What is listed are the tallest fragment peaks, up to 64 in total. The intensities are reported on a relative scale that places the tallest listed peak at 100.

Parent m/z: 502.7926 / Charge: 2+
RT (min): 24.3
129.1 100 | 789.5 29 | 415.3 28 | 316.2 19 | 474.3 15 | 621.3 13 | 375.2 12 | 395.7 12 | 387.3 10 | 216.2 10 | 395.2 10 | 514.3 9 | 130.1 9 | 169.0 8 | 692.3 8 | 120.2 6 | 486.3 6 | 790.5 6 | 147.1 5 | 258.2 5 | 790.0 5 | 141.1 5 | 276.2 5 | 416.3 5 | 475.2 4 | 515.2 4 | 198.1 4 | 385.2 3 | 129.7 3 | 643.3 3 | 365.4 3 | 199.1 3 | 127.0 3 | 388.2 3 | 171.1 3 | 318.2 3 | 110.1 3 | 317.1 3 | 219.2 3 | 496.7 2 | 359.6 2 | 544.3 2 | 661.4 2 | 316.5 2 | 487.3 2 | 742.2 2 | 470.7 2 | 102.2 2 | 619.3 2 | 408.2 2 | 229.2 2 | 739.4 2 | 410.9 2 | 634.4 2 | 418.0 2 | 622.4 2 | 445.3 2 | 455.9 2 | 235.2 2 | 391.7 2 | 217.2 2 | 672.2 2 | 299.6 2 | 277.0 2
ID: SKPAFVVEK (confidence 99%)
Mass error: +0.4 ppm; Share of listed intensity explained: 60%; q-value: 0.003; Source protein: Chloroplast nucleosome assembly protein-like (cnapl, A2BCY1); Taxon: Chlamydomonas reinhardtii; Residues the ladder does not order: S1-K2
Annotation: 120.2 immonium F, 129.1 y1-H2O, 147.1 y1, 198.1 b2-H2O, 216.2 b2, 258.2 y2-H2O, 276.2 y2, 316.2 b6(2+), 375.2 y3, 395.7 y7(2+), 474.3 y4, 475.2 y4 M+1, 514.3 b5-NH3, 515.2 b5-NH3 M+1, 621.3 y5, 622.4 y5 M+1, 692.3 y6, 789.5 y7

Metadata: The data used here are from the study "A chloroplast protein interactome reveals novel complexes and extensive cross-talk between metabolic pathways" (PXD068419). The biological material was derived from Chlamydomonas reinhardtii. Conditions of this sample: material: cells; genotype: expressing Venus-3xFLAG-tagged chloroplast protein; treatment: anti-FLAG affinity purification; medium: TP medium, air bubbling, 150 umol photons m-2 s-1 light; extract: FLAG pull-down eluate, in-gel tryptic digest. Proteolytic enzyme: trypsin. MS instrument: Orbitrap Fusion Lumos. Expect fragment mass errors of up to 0.5 m/z.